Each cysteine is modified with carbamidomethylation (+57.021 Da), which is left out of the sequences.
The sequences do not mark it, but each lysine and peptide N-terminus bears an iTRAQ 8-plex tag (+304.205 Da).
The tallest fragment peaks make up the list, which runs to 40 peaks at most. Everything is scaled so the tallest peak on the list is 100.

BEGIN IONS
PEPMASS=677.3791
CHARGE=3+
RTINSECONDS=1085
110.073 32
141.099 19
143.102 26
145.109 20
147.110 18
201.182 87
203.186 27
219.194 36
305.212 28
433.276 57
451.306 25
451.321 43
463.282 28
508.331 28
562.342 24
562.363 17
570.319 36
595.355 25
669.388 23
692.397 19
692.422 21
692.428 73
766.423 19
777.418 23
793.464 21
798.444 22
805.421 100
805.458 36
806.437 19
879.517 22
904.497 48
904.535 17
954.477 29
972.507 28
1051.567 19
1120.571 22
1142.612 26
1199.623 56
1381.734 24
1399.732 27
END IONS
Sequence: SAVGGEVFSVTPSGK
Probability correct: 99%
Lower-ranked matches: n/a
Mods: only the fixed ones
Chemical formula: C76[13C]14H148N22[15N]2O28
Theoretical neutral mass: 2029.1305 Da
Precursor error: -7.4 ppm
Matched intensity: 32%
Measured neutral mass: 2029.115 Da
Residues whose order the peaks leave open: S1-A2, G4-E6, S9-V10
Fragment ions:
* 805.421 = b(6)
* 904.497 = b(7)
* 451.321 = y(1)
* 463.282 = b(2)
* 305.212 = cleaved tag
* 508.331 = y(2)
* 595.355 = y(3)
* 562.342 = b(3)
* 1120.571 = b(9)-H2O
* 692.422 = y(4)
* 793.464 = y(5)
* 1051.567 = b(8)

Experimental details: The material is from Arachis hypogaea. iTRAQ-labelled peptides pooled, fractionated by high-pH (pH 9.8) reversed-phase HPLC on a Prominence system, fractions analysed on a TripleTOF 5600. The sample: run type: fraction series; material: shell; extract: high-pH reversed-phase peptide fraction; itraq channels: mixed treatment conditions. The peptides come from proteins digested with trypsin. Note that the instrument was TripleTOF 5600.